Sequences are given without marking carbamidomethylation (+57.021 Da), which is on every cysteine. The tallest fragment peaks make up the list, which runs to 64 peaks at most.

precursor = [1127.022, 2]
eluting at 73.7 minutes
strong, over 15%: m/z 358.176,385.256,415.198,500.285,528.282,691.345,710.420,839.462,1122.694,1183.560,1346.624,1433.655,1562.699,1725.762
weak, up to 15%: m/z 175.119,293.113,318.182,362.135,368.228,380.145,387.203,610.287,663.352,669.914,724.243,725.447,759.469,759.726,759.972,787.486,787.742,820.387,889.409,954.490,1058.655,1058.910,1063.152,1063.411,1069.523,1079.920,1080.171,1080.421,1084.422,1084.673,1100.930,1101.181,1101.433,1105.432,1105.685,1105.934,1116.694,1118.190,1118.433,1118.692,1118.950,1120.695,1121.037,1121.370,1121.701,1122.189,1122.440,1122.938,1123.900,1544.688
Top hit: (pyro)-QVFGLYESYGGDDEPIDPLR
Confidence: 99%
PTMs: cyclisation to pyroglutamate on the N-terminus
Monoisotopic mass: 2252.0273 Da
Matched intensity: 78%
Backbone bonds with an ion: 14 of 19
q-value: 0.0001
Source protein: Diflavin flavoprotein A 1 (dfa1, Q55393)
Protein positions: 345-364
Species: Synechocystis sp.
Observed mass: 2252.029 Da
Peak annotations: 385.26 y_3 | 415.20 b_4 | 528.28 b_5 | 1183.56 y_11 | 710.42 y_6 | 500.29 y_4 | 1433.66 y_13 | 358.18 b_3 | 1562.70 y_14 | 1346.62 y_12 | 691.35 b_6 | 839.46 y_7 | 1725.76 y_15 | 954.49 y_8 | 293.11 internal-YE | 175.12 y_1 | 1544.69 y_14-H2O | 1069.52 y_9 | 820.39 b_7 | 380.15 internal-YES | 362.14 internal-YES-H2O | 889.41 b_8-H2O | 663.35 a_6 | 318.18 internal-FGL | 387.20 a_4 | 368.23 y_3-NH3

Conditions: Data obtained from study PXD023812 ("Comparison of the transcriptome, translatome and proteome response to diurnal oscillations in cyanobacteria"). Species of origin: Synechocystis sp. PCC 6803 substr. GT-I. Experimental condition: strain: PCC 6803 substrain GT-I; material: cells; medium: BG-11; setting: turbidostat photobioreactor, artificial day-night light regime, 7% CO2. The proteins had been digested by trypsin. The peptide ions were fragmented by HCD; the mass spectrometer was Q Exactive HF.